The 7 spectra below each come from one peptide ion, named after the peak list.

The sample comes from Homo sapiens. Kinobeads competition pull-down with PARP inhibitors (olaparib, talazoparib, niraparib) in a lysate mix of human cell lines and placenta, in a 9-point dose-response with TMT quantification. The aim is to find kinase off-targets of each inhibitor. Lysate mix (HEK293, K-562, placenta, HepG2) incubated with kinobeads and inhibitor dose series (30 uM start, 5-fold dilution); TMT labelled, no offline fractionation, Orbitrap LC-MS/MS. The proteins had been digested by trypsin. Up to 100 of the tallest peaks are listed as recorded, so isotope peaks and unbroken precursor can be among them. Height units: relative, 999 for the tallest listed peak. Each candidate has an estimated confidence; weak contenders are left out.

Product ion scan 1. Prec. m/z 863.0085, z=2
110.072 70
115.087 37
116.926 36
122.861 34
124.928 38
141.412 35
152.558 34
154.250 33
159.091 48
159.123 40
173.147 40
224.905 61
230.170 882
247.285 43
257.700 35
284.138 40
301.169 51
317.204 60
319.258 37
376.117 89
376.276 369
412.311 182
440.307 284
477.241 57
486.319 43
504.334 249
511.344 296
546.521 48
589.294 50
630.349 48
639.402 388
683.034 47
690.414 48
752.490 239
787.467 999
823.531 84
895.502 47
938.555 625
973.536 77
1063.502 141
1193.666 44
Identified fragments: y1 +K[+229.1629] (376.276) | y2 +Q (504.334) | y3 +W (690.414) | y4 +P (787.467) | y6 +AD (973.536) | b2 +[+229.1629]-PL (440.307) | b3 +A (511.344) | b4 +Q (639.402) | b5 +L (752.490) | b6 +A (823.531) | b7 +D (938.555) | a2 (412.311) | int(PW) (284.138) | imm. W (159.091) | intact tag (230.170)
Proposed sequence: [+229.1629]-PLAQLADPWQK[+229.1629] (99%)
Modified residues: a TMT 6/10/11-plex tag on the N-terminus and a TMT 6/10/11-plex tag on K11 | Chemical formula: C75[13C]8H131N17[15N]2O20 | Calculated mass: 1724.0027 Da | Order not fixed by the main ion series: P1-L2

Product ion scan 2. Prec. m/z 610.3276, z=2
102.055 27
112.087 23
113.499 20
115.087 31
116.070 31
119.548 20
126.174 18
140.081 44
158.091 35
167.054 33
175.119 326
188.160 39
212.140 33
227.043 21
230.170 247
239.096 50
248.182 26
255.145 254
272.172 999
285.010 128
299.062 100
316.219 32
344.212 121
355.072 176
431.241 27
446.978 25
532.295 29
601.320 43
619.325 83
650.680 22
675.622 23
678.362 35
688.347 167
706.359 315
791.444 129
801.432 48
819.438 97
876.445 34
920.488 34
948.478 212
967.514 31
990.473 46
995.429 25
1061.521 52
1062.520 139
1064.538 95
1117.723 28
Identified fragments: y1 +R (175.119) | y2 +P (272.172) | y5 +SIE (601.320) | y8 +STS (876.445) | b1 +[+229.1629]-N (344.212) | b2 +S (431.241) | b3 +T (532.295) | b4 +S (619.325) | b5 +S (706.359) | b6 +I (819.438) | b7 +E (948.478) | y1-17 (158.091) | y2-17 (255.145) | b5-18 (688.347) | b6-18 (801.432) | a1 (316.219) | a5 (678.362) | a6 (791.444) | a7 (920.488) | imm. E (102.055) | imm. R-17 (112.087) | intact tag (230.170)
Proposed sequence: [+229.1629]-NSTSSIEPR (99%)
Modified residues: a TMT 6/10/11-plex tag on the N-terminus | Chemical formula: C47[13C]4H87N14[15N]O19 | Calculated mass: 1218.6407 Da | Order not fixed by the main ion series: none

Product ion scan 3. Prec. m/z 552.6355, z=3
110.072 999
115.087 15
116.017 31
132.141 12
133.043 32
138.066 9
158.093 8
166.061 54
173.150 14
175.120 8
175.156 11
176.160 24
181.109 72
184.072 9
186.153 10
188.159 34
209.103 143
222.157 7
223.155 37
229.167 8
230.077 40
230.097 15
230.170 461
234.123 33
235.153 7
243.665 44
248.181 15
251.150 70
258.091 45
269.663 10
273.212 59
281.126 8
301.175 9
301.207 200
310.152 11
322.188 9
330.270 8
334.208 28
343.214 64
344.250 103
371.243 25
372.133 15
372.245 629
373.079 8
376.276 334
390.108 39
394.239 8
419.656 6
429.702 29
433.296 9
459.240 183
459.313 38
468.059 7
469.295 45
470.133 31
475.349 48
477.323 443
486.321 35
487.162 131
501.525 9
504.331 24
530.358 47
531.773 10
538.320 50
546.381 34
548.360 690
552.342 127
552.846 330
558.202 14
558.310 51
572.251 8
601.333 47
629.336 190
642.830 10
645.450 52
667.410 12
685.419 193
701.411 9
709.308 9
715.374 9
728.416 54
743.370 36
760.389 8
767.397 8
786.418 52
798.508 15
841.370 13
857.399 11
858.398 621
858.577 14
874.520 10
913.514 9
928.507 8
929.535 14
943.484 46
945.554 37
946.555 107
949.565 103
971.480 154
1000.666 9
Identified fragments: y1 +K[+229.1629] (376.276) | y2 +T (477.323) | y3 +A (548.360) | y4 +H (685.419) | y4(2+) (343.214) | y5 +L (798.508) | y9(2+) (642.830) | b1 +[+229.1629]-A (301.207) | b2 +A (372.245) | b3 +P (469.295) | b5 +C[+57.0215]N (743.370) | b6 +D (858.398) | b7 +L (971.480) | y2-18 (459.313) | y4-18 (667.410) | y4-18(2+) (334.208) | b6-17 (841.370) | a1 (273.212) | a2 (344.250) | a5 (715.374) | a7 (943.484) | int(HA-28) (181.109) | int(HA) (209.103) | int(LH-28) (223.155) | int(ND) (230.077) | int(PC[+57.0215]-28) (230.097) | int(LH) (251.150) | int(PC[+57.0215]) (258.091) | int(HAT) (310.152) | int(LHA) (322.188) | int(PC[+57.0215]N) (372.133) | int(C[+57.0215]ND) (390.108) | int(PC[+57.0215]ND) (487.162) | imm. H (110.072) | imm. C(cam) (133.043) | intact tag (230.170)
Proposed sequence: [+229.1629]-AAPC[+57.0215]NDLHATK[+229.1629] (99%)
Modified residues: a TMT 6/10/11-plex tag on the N-terminus, carbamidomethylation on C4 and a TMT 6/10/11-plex tag on K11 | Chemical formula: C65[13C]8H120N18[15N]2O21S | Calculated mass: 1654.8867 Da | Order not fixed by the main ion series: C4-N5

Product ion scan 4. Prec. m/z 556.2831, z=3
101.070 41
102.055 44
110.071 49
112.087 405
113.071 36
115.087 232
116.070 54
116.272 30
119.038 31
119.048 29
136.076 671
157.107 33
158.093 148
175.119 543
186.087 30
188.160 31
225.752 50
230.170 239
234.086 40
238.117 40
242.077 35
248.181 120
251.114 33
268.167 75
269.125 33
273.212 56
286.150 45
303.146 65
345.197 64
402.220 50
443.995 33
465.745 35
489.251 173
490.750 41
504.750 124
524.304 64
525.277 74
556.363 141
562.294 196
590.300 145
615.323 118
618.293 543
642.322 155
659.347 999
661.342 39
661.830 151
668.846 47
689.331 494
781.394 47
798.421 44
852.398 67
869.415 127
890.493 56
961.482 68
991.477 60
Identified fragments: y1 +R (175.119) | y5 (562.294) | y6 +P (659.347) | y9(2+) +AYR (525.277) | y12(2+) +GSE (661.830) | b1 +[+229.1629]-D (345.197) | b2 +G (402.220) | b3 +S (489.251) | b4 +E (618.293) | b5 +A (689.331) | b6 +Y (852.398) | b7(2+) +R (504.750) | y1-18 (157.107) | y1-17 (158.093) | y2-17 (286.150) | y6-17 (642.322) | y7-17 (798.421) | y8-17 (961.482) | b7-17 (991.477) | a4 (590.300) | imm. Q (101.070) | imm. E (102.055) | imm. R-17 (112.087) | imm. Y (136.076) | intact tag (230.170)
Proposed sequence: [+229.1629]-DGSEAYRPGTTQR (99%)
Modified residues: a TMT 6/10/11-plex tag on the N-terminus | Chemical formula: C66[13C]4H112N21[15N]O25 | Calculated mass: 1665.8274 Da | Order not fixed by the main ion series: G9-Q12

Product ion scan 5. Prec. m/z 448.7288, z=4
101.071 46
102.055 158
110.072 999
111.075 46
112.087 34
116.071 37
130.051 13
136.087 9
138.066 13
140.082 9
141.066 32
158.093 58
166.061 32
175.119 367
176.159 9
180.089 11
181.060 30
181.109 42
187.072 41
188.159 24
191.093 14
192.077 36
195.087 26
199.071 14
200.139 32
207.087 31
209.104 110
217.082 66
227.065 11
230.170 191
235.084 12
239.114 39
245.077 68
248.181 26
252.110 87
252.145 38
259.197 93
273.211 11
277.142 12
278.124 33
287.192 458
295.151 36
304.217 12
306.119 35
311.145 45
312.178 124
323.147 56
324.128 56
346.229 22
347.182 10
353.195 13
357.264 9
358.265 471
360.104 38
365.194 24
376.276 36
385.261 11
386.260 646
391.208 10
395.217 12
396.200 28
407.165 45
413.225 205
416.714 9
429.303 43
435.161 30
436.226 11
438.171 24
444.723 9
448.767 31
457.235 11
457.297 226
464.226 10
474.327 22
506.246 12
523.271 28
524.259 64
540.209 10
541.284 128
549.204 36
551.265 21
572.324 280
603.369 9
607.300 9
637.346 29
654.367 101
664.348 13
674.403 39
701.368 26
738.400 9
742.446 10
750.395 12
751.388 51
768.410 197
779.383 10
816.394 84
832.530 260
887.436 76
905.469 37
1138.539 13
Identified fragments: y1 +R (175.119) | y2 +H (312.178) | y3 +T (413.225) | y4 +Q (541.284) | y5 +I (654.367) | y6 +N (768.410) | y7 +H (905.469) | b1 +[+229.1629]-G (287.192) | b2 +V (386.260) | b3 +A (457.297) | b4 +D (572.324) | b5 +E (701.368) | b6 +D (816.394) | b7 +A (887.436) | b9 +HN (1138.539) | y1-17 (158.093) | y2-17 (295.151) | y3-18 (395.217) | y3-17 (396.200) | y4-18 (523.271) | y4-17 (524.259) | y5-17 (637.346) | y6-18 (750.395) | y6-17 (751.388) | y7-17(2+) (444.723) | a1 (259.197) | a2 (358.265) | a3 (429.303) | int(AH-28) (181.109) | int(AD) (187.072) | int(AH) (209.104) | int(DE-28) (217.082) | int(DE-18) (227.065) | int(TH) (239.114) | int(DE) (245.077) | int(HN) (252.110) | int(AHN) (323.147) | int(DAH) (324.128) | int(DED) (360.104) | int(HNI) (365.194) | int(DAHN) (438.171) | imm. Q (101.071) | imm. E (102.055) | imm. H (110.072) | imm. R-17 (112.087) | intact tag (230.170) | imm. H+i (111.075)
Proposed sequence: [+229.1629]-GVADEDAHNIQTHR (99%)
Modified residues: a TMT 6/10/11-plex tag on the N-terminus | Chemical formula: C71[13C]4H119N24[15N]O26 | Calculated mass: 1790.8863 Da | Order not fixed by the main ion series: none

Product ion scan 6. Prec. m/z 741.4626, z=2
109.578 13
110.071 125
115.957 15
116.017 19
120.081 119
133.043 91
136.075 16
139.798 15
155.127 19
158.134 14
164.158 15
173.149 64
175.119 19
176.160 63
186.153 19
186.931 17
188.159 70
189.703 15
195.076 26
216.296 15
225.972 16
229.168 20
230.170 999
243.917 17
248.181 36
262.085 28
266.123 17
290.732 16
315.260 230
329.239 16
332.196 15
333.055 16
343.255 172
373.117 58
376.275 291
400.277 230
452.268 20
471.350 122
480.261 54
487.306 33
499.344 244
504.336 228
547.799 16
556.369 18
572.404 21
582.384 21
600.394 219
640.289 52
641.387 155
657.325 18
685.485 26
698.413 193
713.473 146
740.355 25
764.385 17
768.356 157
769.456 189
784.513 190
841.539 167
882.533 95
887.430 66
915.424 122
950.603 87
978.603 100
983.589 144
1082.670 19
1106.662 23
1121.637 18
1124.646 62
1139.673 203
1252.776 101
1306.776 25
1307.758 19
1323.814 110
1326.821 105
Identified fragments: y1 +K[+229.1629] (376.275) | y2 +Q (504.336) | y3 +H (641.387) | y4 +G (698.413) | y5 +A (769.456) | y6 +L (882.533) | y7 +T (983.589) | y8 +V (1082.670) | y9 +G (1139.673) | b1 +[+229.1629]-I (343.255) | b2 +G (400.277) | b3 +V (499.344) | b4 +T (600.394) | b5 +L (713.473) | b6 +A (784.513) | b7 +G (841.539) | b8 +H (978.603) | b9 +Q (1106.662) | y2-17 (487.306) | b4-18 (582.384) | a1 (315.260) | a3 (471.350) | a5 (685.485) | a8 (950.603) | int(HQ) (266.123) | imm. H (110.071) | intact tag (230.170)
Proposed sequence: [+229.1629]-IGVTLAGHQK[+229.1629] (99%)
Modified residues: a TMT 6/10/11-plex tag on the N-terminus and a TMT 6/10/11-plex tag on K10 | Chemical formula: C61[13C]8H118N16[15N]2O17 | Calculated mass: 1480.9131 Da | Order not fixed by the main ion series: none

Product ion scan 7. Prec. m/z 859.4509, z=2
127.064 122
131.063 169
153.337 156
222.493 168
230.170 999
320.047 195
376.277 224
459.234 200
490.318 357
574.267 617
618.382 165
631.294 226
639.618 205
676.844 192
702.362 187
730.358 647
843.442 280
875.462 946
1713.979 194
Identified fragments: y1 +K[+229.1629] (376.277) | y2 +N (490.318) | y3 +Q (618.382) | y5 +PC[+57.0215] (875.462) | b3 +[+229.1629]-NDD (574.267) | b4 +G (631.294) | b5 +V (730.358) | b6 +I (843.442) | a5 (702.362) | intact tag (230.170)
Proposed sequence: [+229.1629]-NDDGVIPC[+57.0215]QNK[+229.1629] (99%)
Modified residues: a TMT 6/10/11-plex tag on the N-terminus, carbamidomethylation on C8 and a TMT 6/10/11-plex tag on K11 | Chemical formula: C66[13C]8H122N18[15N]2O24S | Calculated mass: 1716.8871 Da | Order not fixed by the main ion series: N1-D3, P7-C8